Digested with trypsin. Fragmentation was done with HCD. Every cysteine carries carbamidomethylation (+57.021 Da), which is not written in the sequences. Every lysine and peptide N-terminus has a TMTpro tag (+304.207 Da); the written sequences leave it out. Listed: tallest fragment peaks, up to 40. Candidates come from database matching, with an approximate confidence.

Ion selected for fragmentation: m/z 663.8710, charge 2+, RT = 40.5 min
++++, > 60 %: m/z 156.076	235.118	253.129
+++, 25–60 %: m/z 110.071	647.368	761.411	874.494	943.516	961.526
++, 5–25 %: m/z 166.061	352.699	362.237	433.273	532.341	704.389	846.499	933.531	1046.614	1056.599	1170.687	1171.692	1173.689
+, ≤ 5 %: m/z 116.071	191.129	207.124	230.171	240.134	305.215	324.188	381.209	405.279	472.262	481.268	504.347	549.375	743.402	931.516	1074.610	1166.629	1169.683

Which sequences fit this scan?
1. GAVDGGLSIPH	very strong, 99%

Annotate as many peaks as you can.
y1 +H: 156.076
y2 +P: 253.129
b1 +G: 362.237
b2 +A: 433.273
b3 +V: 532.341
b4 +D: 647.368
b5 +G: 704.389
b6 +G: 761.411
b7 +L: 874.494
b8 +S: 961.526
b9 +I: 1074.610
y2-H2O: 235.118
b6-H2O: 743.402
b8-H2O: 943.516
b9-H2O: 1056.599
a2: 405.279
a3: 504.347
a7: 846.499
a8: 933.531
a9: 1046.614
immonium H: 110.071
whole tag: 305.215

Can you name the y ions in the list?
y1 and y2.

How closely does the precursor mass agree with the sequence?
The error is +0.8 ppm relative to the theoretical m/z of 663.8705.

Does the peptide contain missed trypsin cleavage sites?
None.